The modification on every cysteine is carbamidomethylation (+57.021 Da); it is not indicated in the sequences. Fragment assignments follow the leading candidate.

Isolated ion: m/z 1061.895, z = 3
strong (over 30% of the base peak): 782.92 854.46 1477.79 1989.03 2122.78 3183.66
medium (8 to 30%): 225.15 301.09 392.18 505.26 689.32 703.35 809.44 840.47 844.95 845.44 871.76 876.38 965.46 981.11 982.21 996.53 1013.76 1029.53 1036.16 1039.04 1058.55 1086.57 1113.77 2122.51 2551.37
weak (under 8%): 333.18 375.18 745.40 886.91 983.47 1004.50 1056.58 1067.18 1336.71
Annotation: 1477.79 [y14+] | 782.92 [y15++] | 2551.37 [y24+] | 392.18 [b3+] | 505.26 [b4+] | 1989.03 [b18+] | 844.95 [b15-H2O++] | 845.44 [b15-NH3++] | 1029.53 [b19-H2O++] | 1086.57 [b20-NH3++]
Top candidate: EVYLQDSFKPLVSISPNASLYDAVSSLLK
Confidence: low, 60%
Runners-up: n/a

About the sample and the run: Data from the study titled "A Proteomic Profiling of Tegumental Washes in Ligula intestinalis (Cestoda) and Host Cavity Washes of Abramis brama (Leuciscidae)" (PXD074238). The sample was digested using trypsin. The experiment used timsTOF Pro as its mass spectrometer.